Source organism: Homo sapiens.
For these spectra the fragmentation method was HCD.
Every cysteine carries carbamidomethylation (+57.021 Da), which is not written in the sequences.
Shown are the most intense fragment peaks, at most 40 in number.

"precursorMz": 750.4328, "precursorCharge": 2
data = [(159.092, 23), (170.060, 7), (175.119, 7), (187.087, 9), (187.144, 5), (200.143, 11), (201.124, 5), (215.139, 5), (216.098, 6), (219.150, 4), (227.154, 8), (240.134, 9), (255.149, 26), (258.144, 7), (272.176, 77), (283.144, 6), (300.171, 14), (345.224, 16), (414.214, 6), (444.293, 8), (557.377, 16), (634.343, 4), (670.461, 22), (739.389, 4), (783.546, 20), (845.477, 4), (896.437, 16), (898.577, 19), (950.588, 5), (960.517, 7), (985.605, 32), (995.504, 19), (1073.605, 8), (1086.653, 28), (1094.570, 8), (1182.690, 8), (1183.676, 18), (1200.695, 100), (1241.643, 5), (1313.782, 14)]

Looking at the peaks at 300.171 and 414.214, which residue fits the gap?
The two peaks differ by 114.043; this matches asparagine (N), residue mass 114.043.

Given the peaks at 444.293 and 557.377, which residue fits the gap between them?
The step is 113.084; leucine or isoleucine (L/I) has residue mass 113.084 and matches it.

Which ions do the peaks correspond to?
175.119 is y1+, 345.224 is y3+, 444.293 is y4+, 557.377 is y5+, 670.461 is y6+, 783.546 is y7+, 898.577 is y8+, 985.605 is y9+, 1086.653 is y10+, 1200.695 is y11+, 1313.782 is y12+, 300.171 is b2+, 414.214 is b3+, 1182.690 is y11-H2O+, 1183.676 is y11-NH3+, 272.176 is a2+, 216.098 is int. NT, 159.092 is immonium W

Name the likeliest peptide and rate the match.
WINTSDIILVGLR
Reliability: 99%

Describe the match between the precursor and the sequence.
The calculated value is m/z 750.4327, and the resulting error is +0.2 ppm.